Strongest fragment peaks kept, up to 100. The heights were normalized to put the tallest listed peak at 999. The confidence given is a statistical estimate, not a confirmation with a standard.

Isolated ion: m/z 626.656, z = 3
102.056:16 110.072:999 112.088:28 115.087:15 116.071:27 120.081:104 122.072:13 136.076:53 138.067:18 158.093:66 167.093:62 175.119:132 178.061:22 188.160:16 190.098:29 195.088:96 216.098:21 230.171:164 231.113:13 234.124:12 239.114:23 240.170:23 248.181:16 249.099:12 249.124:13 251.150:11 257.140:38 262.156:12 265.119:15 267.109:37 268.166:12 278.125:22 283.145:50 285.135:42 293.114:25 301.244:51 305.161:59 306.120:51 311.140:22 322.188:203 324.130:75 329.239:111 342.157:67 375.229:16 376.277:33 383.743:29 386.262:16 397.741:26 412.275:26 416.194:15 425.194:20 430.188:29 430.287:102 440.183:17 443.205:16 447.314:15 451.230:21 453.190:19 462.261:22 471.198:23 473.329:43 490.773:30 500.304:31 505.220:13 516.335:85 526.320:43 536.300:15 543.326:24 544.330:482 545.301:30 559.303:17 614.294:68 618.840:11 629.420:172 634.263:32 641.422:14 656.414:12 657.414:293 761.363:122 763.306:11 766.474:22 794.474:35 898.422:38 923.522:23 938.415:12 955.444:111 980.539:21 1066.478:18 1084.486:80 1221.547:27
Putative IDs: {"[TMT6plex]-VTNLHEGHFYEFR": "firm, 99%"}
Modifications: a TMT 6/10/11-plex tag on the N-terminus; Chemical formula: C84[13C]4H125N22[15N]O23; Calculated monoisotopic mass: 1876.9423 Da; Intensity explained: 87%; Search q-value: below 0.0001; Protein: Myomesin-3 (Myom3, A2ABU4); Taxon: Mus musculus; Residues the ladder does not order: none
Annotated peaks:
| m/z | ion |
|---|---|
| 102.06 | immonium E |
| 110.07 | immonium H |
| 112.09 | immonium R-NH3 |
| 120.08 | immonium F |
| 136.08 | immonium Y |
| 158.09 | y_1-NH3 |
| 167.09 | internal-GH-CO |
| 175.12 | y_1 |
| 195.09 | internal-GH |
| 216.10 | internal-TN |
| 230.17 | whole tag |
| 239.11 | internal-HE-CO |
| 249.10 | internal-HE-H2O |
| 251.15 | internal-LH |
| 257.14 | internal-HF-CO |
| 265.12 | internal-YE-CO |
| 267.11 | internal-HE |
| 283.15 | internal-FY-CO |
| 285.14 | internal-HF |
| 293.11 | internal-YE |
| 301.24 | a_1 |
| 305.16 | y_2-NH3 |
| 306.12 | internal-HEG-H2O |
| 311.14 | internal-FY |
| 322.19 | y_2 |
| 324.13 | internal-HEG |
| 329.24 | b_1 |
| 342.16 | internal-GHF |
| 397.74 | b_5 2+ |
| 412.28 | b_2-H2O |
| 430.29 | b_2 |
| 440.18 | internal-FYE |
| 451.23 | y_3 |
| 462.26 | b_6 2+ |
| 471.20 | internal-EGHF |
| 490.77 | b_7 2+ |
| 505.22 | internal-GHFY |
| 516.34 | a_3 |
| 526.32 | b_3-H2O |
| 544.33 | b_3 |
| 559.30 | b_8 2+ |
| 614.29 | y_4 |
| 629.42 | a_4 |
| 657.41 | b_4 |
| 761.36 | y_5 |
| 766.47 | a_5 |
| 794.47 | b_5 |
| 898.42 | y_6 |
| 923.52 | b_6 |
| 938.42 | y_7-NH3 |
| 955.44 | y_7 |
| 980.54 | b_7 |
| 1066.48 | y_8-H2O |
| 1084.49 | y_8 |
| 1221.55 | y_9 |

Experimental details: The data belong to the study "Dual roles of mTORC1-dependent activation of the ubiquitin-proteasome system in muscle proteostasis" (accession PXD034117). Species: Mus musculus. Recorded for this sample: material: skeletal muscle. Digestion of the proteins employed trypsin. Instrument = Q Exactive HF.